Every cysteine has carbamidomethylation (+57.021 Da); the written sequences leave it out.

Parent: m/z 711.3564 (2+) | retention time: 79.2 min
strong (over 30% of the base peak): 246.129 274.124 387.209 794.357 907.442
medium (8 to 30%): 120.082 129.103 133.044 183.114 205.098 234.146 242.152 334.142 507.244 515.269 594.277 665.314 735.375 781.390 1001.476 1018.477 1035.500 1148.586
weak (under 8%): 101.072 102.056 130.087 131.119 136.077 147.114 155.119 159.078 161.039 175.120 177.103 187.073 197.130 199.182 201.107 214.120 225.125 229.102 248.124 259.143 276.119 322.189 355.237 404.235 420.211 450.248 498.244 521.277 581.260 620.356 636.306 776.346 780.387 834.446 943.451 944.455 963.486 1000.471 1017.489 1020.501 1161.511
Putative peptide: CLLQIQ[Deamidated]ASSGESK
Reliability: firm, 99%
Other possibilities: none
PTMs: deamidation on Q6; Molecular formula: C58H100N16O23S; Mass error: +8.0 ppm; Share of listed intensity explained: 68%; Order taken from the database: C1-L2, G10-E11
Ions assigned: immonium Q at 101.072, immonium E at 102.056, y1-18 at 129.103, y1-17 at 130.087, a1 at 133.044, y1 at 147.114, internal-AS at 159.078, internal-GE at 187.073, y2 at 234.146, internal-LQ at 242.152, a2 at 246.129, b2 at 274.124, internal-LLQ at 355.237, b3 at 387.209, y4 at 420.211, b4-17 at 498.244, y5 at 507.244, b4 at 515.269, y6 at 594.277, y7 at 665.314, y8-18 at 776.346, y8 at 794.357, y9 at 907.442, y10-18 at 1017.489, y10-17 at 1018.477, y10 at 1035.500, y11 at 1148.586

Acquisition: Sample source (organism): Homo sapiens. Sample conditions: method: Q Exactive, LC-MS/MS. The enzyme used for digestion was trypsin. The fragmentation method was HCD.